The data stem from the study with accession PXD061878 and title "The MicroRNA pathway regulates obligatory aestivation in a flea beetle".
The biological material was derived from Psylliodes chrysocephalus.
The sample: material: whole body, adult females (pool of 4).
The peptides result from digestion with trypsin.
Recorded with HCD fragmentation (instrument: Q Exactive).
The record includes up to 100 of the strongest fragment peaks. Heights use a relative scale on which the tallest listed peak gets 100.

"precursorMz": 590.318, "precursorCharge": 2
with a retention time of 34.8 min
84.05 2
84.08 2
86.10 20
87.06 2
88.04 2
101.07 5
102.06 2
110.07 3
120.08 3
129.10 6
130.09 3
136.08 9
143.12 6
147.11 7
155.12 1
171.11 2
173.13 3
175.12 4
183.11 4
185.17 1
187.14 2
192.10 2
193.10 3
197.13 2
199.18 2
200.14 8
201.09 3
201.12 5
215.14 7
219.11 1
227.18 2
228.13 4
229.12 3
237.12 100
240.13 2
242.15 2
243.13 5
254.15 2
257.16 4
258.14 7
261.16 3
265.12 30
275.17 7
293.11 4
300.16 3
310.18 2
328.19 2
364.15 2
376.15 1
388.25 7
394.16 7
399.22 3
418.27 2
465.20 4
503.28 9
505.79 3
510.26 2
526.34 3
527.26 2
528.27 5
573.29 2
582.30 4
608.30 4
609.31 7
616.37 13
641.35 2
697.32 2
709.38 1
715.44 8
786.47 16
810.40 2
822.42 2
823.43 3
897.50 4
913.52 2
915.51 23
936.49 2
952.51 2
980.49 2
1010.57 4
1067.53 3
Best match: TYEAVIDIQK (prob. 99%)
PTMs: none
Calculated mass: 1178.6183 Da
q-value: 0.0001
Source protein: Uncharacterized protein (PSYICH_LOCUS1471, A0A9P0G809)
Marked peaks: imm(E-H2O) 84.05, imm(K-NH3) 84.08, imm(L/I) 86.10, imm(D) 88.04, imm(Q) 101.07, imm(E) 102.06, y1-H2O 129.10, y1-NH3 130.09, imm(Y) 136.08, AV-CO internal 143.12, y1 147.11, AV internal 171.11, EA internal 201.09, a2 237.12, IQ internal 242.15, y2-H2O 257.16, y2-NH3 258.14, b2 265.12, y2 275.17, YE internal 293.11, VID internal 328.19, YEA internal 364.15, b3-H2O 376.15, y3 388.25, b3 394.16, AVID internal 399.22, b4 465.20, y4 503.28, y5 616.37, y6 715.44, y7 786.47, y8-H2O 897.50, y8 915.51